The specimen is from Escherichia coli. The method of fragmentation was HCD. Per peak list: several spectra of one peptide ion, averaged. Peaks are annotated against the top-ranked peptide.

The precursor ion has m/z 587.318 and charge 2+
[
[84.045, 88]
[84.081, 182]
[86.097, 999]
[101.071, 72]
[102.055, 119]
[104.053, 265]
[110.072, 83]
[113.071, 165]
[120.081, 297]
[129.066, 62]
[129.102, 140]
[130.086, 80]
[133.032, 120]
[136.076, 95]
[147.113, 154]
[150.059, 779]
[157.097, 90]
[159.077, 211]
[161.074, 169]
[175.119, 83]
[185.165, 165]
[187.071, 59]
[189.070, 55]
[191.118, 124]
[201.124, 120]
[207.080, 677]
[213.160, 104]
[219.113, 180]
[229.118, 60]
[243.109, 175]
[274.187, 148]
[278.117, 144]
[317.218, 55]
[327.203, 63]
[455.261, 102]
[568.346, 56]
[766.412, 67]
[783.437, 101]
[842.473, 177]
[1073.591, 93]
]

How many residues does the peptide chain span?
Peptide length = 12 residues.

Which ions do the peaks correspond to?
y1+: 150.059
y2+: 207.080
y3+: 278.117
b2+: 213.160
b3+: 327.203
b4+: 455.261
b5+: 568.346
b8+: 783.437
y2-H2O+: 189.070
b8-NH3+: 766.412
a2+: 185.165
AG internal: 129.066
TG internal: 159.077
NQ internal: 243.109
imm(Q-NH3): 84.045
imm(L/I): 86.097
imm(Q): 101.071
imm(M): 104.053

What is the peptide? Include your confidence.
VINQLTGGLAGM
Probability correct: 99%

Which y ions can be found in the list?
y1, y2 and y3.

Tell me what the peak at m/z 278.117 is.
That peak, m/z 278.117, is y3+: the last 3 residues (AGM), charge 1+.